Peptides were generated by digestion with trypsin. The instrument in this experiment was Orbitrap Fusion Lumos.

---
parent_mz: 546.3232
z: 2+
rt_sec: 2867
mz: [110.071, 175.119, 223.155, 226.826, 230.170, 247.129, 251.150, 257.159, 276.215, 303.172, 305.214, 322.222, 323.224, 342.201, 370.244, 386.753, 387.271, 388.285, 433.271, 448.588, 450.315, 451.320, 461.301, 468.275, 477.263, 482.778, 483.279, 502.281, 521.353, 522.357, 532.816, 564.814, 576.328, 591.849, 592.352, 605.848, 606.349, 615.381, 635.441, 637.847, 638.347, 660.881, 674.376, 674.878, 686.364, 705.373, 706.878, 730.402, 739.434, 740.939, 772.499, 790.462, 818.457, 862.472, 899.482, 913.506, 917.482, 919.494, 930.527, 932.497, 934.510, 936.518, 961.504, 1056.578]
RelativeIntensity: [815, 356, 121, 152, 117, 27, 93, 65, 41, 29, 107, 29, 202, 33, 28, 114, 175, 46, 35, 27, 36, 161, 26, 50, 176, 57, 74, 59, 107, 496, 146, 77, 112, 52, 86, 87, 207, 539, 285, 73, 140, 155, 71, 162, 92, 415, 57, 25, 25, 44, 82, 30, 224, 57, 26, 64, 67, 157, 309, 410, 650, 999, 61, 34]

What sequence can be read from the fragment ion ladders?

Since the precursor at m/z 546.3232 has charge 2+, its neutral mass is 1090.632 Da.

The y series is read from the C-terminus and starts from water plus a proton (19.018):
y1 175.119: +156.101 = R
y3 387.271: +212.152 = perhaps L/I + V (order unknown)
y5 615.381: +228.110 = perhaps D + L/I, or E + V, or M + P (order unknown)
y6 730.402: +115.021 = D
End of the y ladder to MH+: 361.24 = G with the terminal +304.21

In the b series, reading runs from the N-terminus and begins at a proton (1.007):
b2 477.263: +476.256 = perhaps D + G, after taking off the terminal +304.21 (order unknown)
b3 576.328: +99.065 = V
b4 705.373: +129.045 = E
b5 818.457: +113.084 = L/I
MH+ - H2O - last b ion: 255.17 = perhaps R + V (order unknown)

Across the two ladders, b 818.457 to the complement of y 175.119: 99.07 = V

The matched peptide reads (tmtpro)-GDVELVR and has a calculated mass of 1090.631 Da. The masses do not tell L from I, so that choice is not read from the ladders.

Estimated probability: 0.98
Interpreted peaks:
175.12 → y1
257.16 → y2-NH3
305.21 → cleaved tag
342.20 → int VEL
370.24 → y3-NH3
387.27 → y3
477.26 → b2
576.33 → b3
615.38 → y5
705.37 → b4
730.40 → y6
790.46 → a5
818.46 → b5